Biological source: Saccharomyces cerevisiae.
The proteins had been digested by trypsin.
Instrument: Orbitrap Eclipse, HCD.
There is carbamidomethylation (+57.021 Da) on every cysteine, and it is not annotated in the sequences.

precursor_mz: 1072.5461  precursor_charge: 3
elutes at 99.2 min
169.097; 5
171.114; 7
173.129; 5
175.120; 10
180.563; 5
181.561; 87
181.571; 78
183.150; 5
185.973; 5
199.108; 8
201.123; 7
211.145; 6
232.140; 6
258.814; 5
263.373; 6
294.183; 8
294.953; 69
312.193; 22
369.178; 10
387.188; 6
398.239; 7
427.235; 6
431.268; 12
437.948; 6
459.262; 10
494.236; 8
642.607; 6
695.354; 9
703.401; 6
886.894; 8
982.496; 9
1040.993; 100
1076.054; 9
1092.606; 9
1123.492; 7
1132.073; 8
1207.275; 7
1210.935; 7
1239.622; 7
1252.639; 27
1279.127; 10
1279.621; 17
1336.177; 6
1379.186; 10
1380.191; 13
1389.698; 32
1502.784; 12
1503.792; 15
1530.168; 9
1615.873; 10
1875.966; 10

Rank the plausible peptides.
TPLFSIYDQSTSPYLLHCFELLNLTSR
Posterior probability: 99%

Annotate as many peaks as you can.
171.114 (a2) | 175.120 (y1) | 199.108 (b2) | 294.183 (b3-H2O) | 312.193 (b3) | 431.268 (a4) | 459.262 (b4) | 695.354 (y11²⁺) | 982.496 (b17²⁺) | 1076.054 (y18²⁺) | 1092.606 (y9) | 1252.639 (y10) | 1279.127 (y21²⁺) | 1279.621 (y21²⁺ 13C) | 1379.186 (y23²⁺) | 1389.698 (y11) | 1502.784 (y12) | 1503.792 (y12 13C) | 1615.873 (y13)

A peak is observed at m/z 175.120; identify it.
The ion at m/z 175.120 is y1, corresponding to the last residue (R), charge 1+.

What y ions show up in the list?
y1, y9, y10, y11, y12, y13, y18, y21 and y23.

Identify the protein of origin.
Squalene synthase ERG9 (ERG9, P29704), residues 25 to 51.

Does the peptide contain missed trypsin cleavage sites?
It has none.